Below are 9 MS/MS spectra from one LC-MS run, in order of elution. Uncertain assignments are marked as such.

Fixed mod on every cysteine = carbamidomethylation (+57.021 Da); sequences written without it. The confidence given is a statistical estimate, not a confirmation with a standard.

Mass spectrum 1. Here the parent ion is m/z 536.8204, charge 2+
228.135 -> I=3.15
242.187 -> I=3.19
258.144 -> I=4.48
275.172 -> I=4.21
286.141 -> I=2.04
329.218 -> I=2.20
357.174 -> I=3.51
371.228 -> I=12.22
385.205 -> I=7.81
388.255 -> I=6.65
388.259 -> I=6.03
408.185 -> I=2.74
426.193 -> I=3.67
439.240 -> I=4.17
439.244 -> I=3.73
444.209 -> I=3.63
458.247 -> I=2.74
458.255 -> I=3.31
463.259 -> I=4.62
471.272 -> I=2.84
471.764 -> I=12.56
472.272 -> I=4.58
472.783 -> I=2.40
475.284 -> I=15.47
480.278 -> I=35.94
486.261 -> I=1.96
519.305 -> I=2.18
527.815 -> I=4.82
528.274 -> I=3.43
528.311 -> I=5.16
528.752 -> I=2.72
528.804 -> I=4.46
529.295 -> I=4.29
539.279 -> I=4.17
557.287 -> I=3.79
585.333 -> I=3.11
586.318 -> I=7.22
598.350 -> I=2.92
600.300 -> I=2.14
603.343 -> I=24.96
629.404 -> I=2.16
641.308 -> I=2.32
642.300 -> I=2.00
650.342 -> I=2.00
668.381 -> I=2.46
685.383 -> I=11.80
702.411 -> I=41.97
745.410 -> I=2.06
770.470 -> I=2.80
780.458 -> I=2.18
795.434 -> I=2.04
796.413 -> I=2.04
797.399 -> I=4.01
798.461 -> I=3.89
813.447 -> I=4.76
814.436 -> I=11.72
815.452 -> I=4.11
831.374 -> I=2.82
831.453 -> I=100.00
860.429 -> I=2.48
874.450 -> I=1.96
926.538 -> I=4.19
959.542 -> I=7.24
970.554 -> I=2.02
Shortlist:
1) LKEVQSLQK - 0.99
Precursor error: -2.4 ppm
Fragment matches: 275.172 y2, 388.255 y3, 475.284 y4, 603.343 y5, 702.411 y6, 831.453 y7, 959.542 y8, 480.278 y8²⁺, 242.187 b2, 371.228 b3, 598.350 b5, 685.383 b6, 798.461 b7, 926.538 b8, 258.144 y2-NH3, 458.255 y4-NH3, 585.333 y5-H2O, 586.318 y5-NH3, 813.447 y7-H2O, 814.436 y7-NH3, 471.272 y8-H2O²⁺, 471.764 y8-NH3²⁺, 780.458 b7-H2O, 770.470 a7, 527.815 prec-H2O²⁺, 528.311 prec-NH3²⁺, 228.135 int(VQ), 357.174 int(EVQ), 444.209 int(EVQS)

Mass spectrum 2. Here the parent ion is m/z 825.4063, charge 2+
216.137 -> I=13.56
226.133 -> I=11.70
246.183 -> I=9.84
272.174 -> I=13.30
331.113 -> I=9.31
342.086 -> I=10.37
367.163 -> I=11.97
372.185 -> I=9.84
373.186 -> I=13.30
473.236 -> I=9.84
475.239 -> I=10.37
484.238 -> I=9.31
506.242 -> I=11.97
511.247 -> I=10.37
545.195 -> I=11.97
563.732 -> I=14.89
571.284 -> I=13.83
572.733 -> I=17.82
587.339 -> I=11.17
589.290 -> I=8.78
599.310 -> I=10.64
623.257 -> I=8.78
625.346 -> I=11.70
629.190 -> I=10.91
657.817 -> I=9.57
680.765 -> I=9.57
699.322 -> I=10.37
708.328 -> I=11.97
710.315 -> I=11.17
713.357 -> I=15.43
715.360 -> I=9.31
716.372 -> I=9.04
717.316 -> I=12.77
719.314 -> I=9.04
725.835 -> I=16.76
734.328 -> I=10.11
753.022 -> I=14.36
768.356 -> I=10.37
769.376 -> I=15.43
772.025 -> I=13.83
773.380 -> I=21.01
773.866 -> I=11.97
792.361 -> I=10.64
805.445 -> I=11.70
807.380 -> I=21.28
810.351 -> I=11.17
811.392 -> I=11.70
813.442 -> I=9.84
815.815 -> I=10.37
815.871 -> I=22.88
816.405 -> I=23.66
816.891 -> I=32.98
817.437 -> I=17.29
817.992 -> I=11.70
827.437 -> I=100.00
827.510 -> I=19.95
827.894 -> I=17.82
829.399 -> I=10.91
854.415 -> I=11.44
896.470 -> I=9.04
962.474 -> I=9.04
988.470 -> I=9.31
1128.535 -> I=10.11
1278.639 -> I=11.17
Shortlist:
1) NKETQDLLNSCTVK - 0.90
Precursor error: -6.7 ppm; Source protein: Chemotaxis protein MotB (motB, A0A1G5FXW6); Location: 30-43
Fragment matches: 246.183 y2, 708.328 y6, 589.290 y10²⁺, 1278.639 y11, 372.185 b3, 473.236 b4, 829.399 b7, 811.392 b7-H2O, 816.405 prec-H2O²⁺, 816.891 prec-NH3²⁺

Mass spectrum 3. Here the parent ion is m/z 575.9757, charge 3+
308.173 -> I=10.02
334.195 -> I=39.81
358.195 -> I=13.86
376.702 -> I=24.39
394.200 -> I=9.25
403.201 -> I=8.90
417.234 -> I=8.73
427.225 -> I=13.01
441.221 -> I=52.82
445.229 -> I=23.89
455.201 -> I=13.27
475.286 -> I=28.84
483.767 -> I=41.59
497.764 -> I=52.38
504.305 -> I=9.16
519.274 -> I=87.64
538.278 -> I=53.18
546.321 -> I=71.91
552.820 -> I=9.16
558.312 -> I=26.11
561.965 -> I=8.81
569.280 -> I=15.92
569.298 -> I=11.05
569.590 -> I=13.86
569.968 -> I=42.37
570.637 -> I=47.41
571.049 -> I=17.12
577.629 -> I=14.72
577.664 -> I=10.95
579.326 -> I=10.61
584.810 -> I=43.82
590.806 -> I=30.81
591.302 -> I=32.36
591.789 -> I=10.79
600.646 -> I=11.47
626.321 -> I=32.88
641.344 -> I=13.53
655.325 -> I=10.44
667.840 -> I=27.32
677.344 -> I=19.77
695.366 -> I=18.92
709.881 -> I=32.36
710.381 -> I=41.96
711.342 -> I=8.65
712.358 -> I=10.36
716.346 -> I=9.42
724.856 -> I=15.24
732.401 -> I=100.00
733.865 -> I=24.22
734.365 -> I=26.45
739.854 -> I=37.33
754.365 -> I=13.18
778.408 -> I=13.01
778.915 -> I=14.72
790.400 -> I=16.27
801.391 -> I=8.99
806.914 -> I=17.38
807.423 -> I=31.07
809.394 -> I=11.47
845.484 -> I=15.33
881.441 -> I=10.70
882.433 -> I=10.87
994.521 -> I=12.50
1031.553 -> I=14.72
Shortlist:
1) LGHHIHGEIWATNIK - 0.99
Precursor error: -3.4 ppm
Fragment matches: 475.286 y4, 546.321 y5, 732.401 y6, 845.484 y7, 1031.553 y9, 584.810 y10²⁺, 641.344 y11²⁺, 709.881 y12²⁺, 778.408 y13²⁺, 519.274 y13³⁺, 806.914 y14²⁺, 538.278 y14³⁺, 308.173 b3, 445.229 b4, 558.312 b5, 695.366 b6, 376.702 b7²⁺, 881.441 b8, 441.221 b8²⁺, 994.521 b9, 497.764 b9²⁺, 590.806 b10²⁺, 626.321 b11²⁺, 733.865 b13²⁺, 790.400 b14²⁺, 358.195 y6-NH3²⁺, 427.225 b4-H2O, 667.840 b12-H2O²⁺, 724.856 b13-H2O²⁺, 417.234 a4, 569.968 prec-H2O³⁺, 591.302 b10²⁺ isotope, 710.381 y12²⁺ isotope, 734.365 b13²⁺ isotope, 778.915 y13²⁺ isotope, 807.423 y14²⁺ isotope

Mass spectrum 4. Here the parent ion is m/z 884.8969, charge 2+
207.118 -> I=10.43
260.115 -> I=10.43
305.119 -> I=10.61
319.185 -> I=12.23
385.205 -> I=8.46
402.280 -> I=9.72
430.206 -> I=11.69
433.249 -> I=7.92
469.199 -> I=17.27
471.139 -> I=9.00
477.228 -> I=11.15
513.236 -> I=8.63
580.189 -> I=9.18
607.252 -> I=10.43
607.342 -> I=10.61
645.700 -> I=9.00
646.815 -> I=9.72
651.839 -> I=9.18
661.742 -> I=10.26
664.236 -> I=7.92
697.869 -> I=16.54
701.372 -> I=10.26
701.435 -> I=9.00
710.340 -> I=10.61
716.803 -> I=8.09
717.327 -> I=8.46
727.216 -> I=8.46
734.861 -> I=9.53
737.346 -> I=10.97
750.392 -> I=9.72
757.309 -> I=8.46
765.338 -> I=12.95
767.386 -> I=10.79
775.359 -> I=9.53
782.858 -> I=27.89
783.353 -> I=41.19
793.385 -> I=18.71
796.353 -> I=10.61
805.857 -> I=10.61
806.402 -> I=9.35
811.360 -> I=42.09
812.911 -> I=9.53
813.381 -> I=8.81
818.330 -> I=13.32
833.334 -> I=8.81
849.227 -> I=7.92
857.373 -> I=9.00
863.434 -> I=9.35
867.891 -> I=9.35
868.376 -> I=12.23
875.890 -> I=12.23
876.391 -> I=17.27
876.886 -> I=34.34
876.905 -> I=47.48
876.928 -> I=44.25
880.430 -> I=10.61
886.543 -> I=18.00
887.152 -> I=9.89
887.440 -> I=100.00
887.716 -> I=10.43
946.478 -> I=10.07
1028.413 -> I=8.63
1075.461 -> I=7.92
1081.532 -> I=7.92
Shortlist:
1) FGPQTDEHDYEFKR - 0.60
2) another sequence or form - 0.40
Fragment matches: 782.858 y12²⁺, 811.360 y13²⁺, 430.206 b4, 433.249 y3-NH3, 513.236 b5-H2O, 757.309 b7-H2O, 875.890 prec-H2O²⁺, 876.391 prec-NH3²⁺, 783.353 y12²⁺ isotope, 876.886 prec-NH3²⁺ isotope

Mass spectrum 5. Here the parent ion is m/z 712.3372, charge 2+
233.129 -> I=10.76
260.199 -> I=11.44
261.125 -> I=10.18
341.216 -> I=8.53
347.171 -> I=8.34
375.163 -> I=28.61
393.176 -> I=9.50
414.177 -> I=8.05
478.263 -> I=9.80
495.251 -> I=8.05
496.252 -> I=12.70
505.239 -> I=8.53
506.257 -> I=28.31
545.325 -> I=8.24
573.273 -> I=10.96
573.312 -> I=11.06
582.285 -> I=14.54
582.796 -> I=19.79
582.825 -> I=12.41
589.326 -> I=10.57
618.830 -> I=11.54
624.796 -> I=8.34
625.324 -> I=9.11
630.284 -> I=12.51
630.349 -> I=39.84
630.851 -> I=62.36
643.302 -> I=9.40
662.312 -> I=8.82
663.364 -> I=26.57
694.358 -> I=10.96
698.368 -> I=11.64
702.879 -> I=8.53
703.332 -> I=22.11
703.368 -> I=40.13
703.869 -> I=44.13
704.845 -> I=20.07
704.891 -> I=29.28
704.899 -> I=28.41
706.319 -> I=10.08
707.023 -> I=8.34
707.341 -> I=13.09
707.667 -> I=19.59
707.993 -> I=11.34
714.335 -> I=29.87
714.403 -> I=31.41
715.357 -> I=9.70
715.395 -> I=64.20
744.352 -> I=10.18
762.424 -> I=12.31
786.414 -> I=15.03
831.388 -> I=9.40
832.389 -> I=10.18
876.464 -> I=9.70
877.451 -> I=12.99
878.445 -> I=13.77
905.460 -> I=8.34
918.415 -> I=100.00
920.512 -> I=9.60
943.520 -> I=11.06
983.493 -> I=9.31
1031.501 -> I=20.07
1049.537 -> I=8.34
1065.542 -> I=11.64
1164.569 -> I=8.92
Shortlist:
1) TGSFISSTFYGEK - 0.90
Precursor error: -4.8 ppm
Fragment matches: 643.302 y5, 744.352 y6, 831.388 y7, 918.415 y8, 1031.501 y9, 393.176 b4, 506.257 b5, 624.796 y11-NH3²⁺, 375.163 b4-H2O, 662.312 b7-H2O, 478.263 a5, 703.332 prec-H2O²⁺

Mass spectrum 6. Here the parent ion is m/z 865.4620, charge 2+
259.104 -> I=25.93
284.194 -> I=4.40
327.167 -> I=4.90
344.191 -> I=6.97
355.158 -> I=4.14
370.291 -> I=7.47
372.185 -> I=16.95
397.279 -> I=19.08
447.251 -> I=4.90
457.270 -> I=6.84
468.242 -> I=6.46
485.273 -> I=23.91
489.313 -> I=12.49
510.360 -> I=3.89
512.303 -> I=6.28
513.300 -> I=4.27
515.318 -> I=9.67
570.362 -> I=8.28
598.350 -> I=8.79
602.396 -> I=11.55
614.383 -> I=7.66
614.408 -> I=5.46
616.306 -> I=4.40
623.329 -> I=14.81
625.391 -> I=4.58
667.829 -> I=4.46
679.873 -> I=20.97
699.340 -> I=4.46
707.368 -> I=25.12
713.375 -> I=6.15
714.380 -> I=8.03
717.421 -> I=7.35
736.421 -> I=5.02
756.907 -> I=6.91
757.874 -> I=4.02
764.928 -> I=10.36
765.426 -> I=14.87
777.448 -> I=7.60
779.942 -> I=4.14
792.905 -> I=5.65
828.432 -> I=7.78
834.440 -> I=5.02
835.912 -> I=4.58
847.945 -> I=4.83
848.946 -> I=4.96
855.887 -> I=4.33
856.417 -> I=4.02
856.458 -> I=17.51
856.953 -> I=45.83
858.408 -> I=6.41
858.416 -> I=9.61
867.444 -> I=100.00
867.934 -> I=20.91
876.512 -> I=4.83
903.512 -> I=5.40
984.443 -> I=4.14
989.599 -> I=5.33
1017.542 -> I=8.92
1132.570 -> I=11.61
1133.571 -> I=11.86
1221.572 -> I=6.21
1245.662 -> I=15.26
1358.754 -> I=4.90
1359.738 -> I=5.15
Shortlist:
1) SNGIILDNWDLSVKR - 0.99
Precursor error: -3.7 ppm; Source protein: Chemotaxis protein MotB (motB, A0A1G5FXW6); Location: 194-208
Fragment matches: 489.313 y4, 602.396 y5, 717.421 y6, 903.512 y7, 1017.542 y8, 1132.570 y9, 1245.662 y10, 623.329 y10²⁺, 1358.754 y11, 679.873 y11²⁺, 736.421 y12²⁺, 764.928 y13²⁺, 259.104 b3, 372.185 b4, 485.273 b5, 598.350 b6, 713.375 b7, 355.158 b4-NH3, 468.242 b5-NH3, 344.191 a4, 570.362 a6, 856.458 prec-H2O²⁺, 856.953 prec-NH3²⁺, 284.194 int(GII), 397.279 int(GIIL), 765.426 y13²⁺ isotope, 1133.571 y9 isotope

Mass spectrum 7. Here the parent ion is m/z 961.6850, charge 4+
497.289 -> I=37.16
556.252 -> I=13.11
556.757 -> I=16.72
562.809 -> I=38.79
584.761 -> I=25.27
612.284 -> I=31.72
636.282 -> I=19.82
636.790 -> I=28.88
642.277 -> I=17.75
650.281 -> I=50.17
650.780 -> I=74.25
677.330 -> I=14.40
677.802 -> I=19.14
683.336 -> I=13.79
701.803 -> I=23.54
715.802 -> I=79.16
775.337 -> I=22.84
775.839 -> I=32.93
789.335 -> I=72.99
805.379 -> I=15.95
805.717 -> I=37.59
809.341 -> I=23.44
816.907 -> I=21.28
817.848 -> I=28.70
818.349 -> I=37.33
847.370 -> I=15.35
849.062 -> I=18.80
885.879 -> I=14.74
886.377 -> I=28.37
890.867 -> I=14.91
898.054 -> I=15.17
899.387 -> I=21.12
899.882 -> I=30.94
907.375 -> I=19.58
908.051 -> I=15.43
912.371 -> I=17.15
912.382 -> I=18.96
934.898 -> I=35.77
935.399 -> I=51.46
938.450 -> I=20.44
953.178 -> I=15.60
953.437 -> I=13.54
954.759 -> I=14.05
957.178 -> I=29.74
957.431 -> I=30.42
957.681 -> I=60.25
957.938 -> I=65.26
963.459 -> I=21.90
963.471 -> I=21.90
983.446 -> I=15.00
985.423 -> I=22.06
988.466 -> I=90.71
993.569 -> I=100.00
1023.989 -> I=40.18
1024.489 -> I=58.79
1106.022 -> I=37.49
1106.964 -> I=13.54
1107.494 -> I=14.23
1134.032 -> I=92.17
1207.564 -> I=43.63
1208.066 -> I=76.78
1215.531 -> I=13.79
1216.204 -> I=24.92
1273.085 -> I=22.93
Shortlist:
1) AKPEEQGAGDQGMMFGYATNETENFM(ox)PLALDLSHK - 0.90
Precursor error: -3.0 ppm; Source protein: S-adenosylmethionine synthase (metK, A0AAC9GIJ6); Location: 109-143
Fragment matches: 993.569 y9, 497.289 y9²⁺, 988.466 y17²⁺, 1023.989 y18²⁺, 1134.032 y20²⁺, 1207.564 y21²⁺, 805.379 y21³⁺, 1273.085 y22²⁺, 849.062 y22³⁺, 1215.531 y33³⁺, 683.336 b6, 983.446 b10, 556.252 b11²⁺, 584.761 b12²⁺, 650.281 b13²⁺, 715.802 b14²⁺, 789.335 b15²⁺, 817.848 b16²⁺, 934.898 b18²⁺, 985.423 b19²⁺, 1106.964 b21²⁺, 809.341 b16-NH3²⁺, 890.867 b17-NH3²⁺, 957.178 prec-H2O⁴⁺, 957.431 prec-NH3⁴⁺, 556.757 b11²⁺ isotope, 650.780 b13²⁺ isotope, 805.717 y21³⁺ isotope, 818.349 b16²⁺ isotope, 935.399 b18²⁺ isotope, 957.681 prec-NH3⁴⁺ isotope, 957.938 prec-NH3⁴⁺ 2nd isotope, 1024.489 y18²⁺ isotope, 1208.066 y21²⁺ isotope

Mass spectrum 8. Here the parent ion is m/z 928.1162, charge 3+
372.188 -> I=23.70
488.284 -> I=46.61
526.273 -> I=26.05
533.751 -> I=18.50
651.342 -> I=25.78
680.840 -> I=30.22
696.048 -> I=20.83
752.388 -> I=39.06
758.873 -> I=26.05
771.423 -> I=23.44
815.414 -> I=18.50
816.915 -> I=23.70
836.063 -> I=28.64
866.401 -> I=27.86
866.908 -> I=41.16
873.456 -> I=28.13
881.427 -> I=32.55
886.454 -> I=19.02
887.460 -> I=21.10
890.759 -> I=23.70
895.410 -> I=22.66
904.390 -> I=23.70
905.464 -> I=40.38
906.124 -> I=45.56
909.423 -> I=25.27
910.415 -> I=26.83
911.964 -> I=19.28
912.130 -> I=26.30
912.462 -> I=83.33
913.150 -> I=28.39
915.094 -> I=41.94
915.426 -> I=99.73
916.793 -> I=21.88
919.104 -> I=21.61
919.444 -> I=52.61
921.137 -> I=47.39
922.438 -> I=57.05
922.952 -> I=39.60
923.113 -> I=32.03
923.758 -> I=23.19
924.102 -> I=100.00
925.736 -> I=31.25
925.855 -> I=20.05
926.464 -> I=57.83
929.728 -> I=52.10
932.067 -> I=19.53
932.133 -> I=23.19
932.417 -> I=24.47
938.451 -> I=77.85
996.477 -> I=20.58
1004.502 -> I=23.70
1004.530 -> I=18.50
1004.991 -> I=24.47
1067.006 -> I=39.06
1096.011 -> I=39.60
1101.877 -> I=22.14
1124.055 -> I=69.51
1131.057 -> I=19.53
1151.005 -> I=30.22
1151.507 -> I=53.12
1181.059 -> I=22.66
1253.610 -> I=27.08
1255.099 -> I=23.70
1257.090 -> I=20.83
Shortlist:
1) LYFGLGDQHPMTLEEIGETFDLTR - 0.90
Precursor error: -1.9 ppm
Fragment matches: 752.388 y6, 881.427 y7, 938.451 y8, 526.273 y9²⁺, 1253.610 y22²⁺, 836.063 y22³⁺, 651.342 b6, 866.401 b15²⁺, 922.952 b16²⁺, 922.438 prec-NH3³⁺, 866.908 b15²⁺ isotope

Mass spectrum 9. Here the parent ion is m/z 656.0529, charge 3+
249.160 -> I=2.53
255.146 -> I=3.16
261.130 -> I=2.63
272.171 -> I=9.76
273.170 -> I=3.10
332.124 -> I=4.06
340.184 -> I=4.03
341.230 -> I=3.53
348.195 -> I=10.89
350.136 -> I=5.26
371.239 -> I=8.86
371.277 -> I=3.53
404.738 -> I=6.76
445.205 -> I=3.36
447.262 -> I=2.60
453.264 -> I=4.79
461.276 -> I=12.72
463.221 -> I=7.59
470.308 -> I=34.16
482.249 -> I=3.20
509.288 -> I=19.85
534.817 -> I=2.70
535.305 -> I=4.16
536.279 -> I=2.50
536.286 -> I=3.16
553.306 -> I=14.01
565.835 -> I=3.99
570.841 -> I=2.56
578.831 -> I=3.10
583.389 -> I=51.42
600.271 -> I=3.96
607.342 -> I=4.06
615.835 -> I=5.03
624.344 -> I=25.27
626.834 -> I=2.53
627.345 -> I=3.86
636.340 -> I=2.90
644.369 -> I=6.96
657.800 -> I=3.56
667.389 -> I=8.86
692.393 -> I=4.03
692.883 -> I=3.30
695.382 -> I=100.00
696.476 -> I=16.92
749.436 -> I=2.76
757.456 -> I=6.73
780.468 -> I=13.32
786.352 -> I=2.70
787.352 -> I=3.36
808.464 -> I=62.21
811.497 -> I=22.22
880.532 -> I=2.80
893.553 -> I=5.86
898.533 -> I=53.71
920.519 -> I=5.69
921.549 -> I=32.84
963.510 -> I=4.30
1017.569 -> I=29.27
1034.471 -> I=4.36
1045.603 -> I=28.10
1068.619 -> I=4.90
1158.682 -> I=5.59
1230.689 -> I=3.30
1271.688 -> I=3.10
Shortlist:
1) RIAPDAAILFSDILVVPR - 0.99
Precursor error: -2.2 ppm; Source protein: Uroporphyrinogen decarboxylase (hemE, A0AAC9D139); Location: 75-92
Fragment matches: 272.171 y2, 371.239 y3, 470.308 y4, 583.389 y5, 696.476 y6, 811.497 y7, 898.533 y8, 1045.603 y9, 1158.682 y10, 341.230 b3, 553.306 b5, 624.344 b6, 695.382 b7, 348.195 b7²⁺, 808.464 b8, 404.738 b8²⁺, 921.549 b9, 461.276 b9²⁺, 1068.619 b10, 534.817 b10²⁺, 255.146 y2-NH3, 880.532 y8-H2O, 570.841 y10-H2O²⁺, 535.305 b5-H2O, 536.286 b5-NH3, 626.834 b12-H2O²⁺, 667.389 a7, 780.468 a8, 893.553 a9, 332.124 int(FSD-H2O), 350.136 int(FSD), 463.221 int(LFSD)

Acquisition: This sample is of Flavobacterium sp. F52 origin. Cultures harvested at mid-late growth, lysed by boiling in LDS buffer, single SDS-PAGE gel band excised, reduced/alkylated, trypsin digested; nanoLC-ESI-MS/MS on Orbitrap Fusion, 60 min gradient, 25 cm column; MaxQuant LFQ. Sample conditions: material: whole cells; medium: minimal A medium with glucose. Proteolysis: trypsin. Data were collected on Orbitrap Fusion.